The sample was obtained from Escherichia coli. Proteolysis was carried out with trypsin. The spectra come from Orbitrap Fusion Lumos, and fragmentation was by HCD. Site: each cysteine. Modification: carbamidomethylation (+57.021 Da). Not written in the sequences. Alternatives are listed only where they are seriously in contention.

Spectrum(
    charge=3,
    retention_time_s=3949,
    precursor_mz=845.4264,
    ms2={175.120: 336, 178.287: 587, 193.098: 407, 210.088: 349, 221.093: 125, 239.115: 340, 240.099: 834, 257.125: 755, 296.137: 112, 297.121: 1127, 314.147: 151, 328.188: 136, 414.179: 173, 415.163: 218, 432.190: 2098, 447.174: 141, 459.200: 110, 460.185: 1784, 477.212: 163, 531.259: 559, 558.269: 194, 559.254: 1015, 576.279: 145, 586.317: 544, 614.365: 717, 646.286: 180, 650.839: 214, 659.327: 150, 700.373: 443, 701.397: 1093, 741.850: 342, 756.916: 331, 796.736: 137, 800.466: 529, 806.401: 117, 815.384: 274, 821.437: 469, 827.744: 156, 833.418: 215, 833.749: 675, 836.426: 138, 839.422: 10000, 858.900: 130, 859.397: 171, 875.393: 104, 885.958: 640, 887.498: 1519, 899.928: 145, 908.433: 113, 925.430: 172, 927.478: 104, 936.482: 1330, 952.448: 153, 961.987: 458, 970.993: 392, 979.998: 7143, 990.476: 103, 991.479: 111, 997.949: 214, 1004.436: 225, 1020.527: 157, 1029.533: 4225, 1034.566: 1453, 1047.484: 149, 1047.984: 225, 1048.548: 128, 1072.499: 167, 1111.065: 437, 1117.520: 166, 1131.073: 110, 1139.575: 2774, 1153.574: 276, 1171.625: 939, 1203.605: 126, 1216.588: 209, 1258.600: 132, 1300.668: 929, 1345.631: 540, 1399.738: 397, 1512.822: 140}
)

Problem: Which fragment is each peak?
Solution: y1 +R = 175.120; y5 = 614.365; y6 +S = 701.397; y7 +V = 800.466; y8 +S = 887.498; y9 +F = 1034.566; y10 +H = 1171.625; y10^2+ = 586.317; y11 +E = 1300.668; y11^2+ = 650.839; y12 +V = 1399.738; y12^2+ = 700.373; y13 +L = 1512.822; y13^2+ = 756.916; y14^2+ +E = 821.437; y15^2+ +E = 885.958; y16^2+ +T = 936.482; y17^2+ +S = 979.998; y18^2+ +V = 1029.533; y19^2+ +Y = 1111.065; y20^2+ +G = 1139.575; y21^2+ +Q = 1203.605; b2 +QQ = 257.125; b3 +G = 314.147; b4 +Y = 477.212; b5 +V = 576.279; y16-H2O^2+ = 927.478; y17-H2O^2+ = 970.993; y18-H2O^2+ = 1020.527; b2-H2O = 239.115; b2-NH3 = 240.099; b3-H2O = 296.137; b3-NH3 = 297.121; b4-H2O = 459.200; b4-NH3 = 460.185; b5-H2O = 558.269; b5-NH3 = 559.254; b6-NH3 = 646.286; b8-H2O = 875.393; b9-H2O = 1004.436; b10-H2O = 1117.520; b11-H2O = 1216.588; b12-H2O = 1345.631; b13-H2O^2+ = 741.850; b14-H2O^2+ = 815.384; b15-H2O^2+ = 858.900; b15-NH3^2+ = 859.397; b16-H2O^2+ = 908.433; b17-NH3^2+ = 952.448; prec-H2O^3+ = 839.422; GY-CO internal = 193.098; GY internal = 221.093; EHF internal = 414.179; STEE internal = 447.174

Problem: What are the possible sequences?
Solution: QQGYVSTEELVEHFSVSPQTIR, probability 99%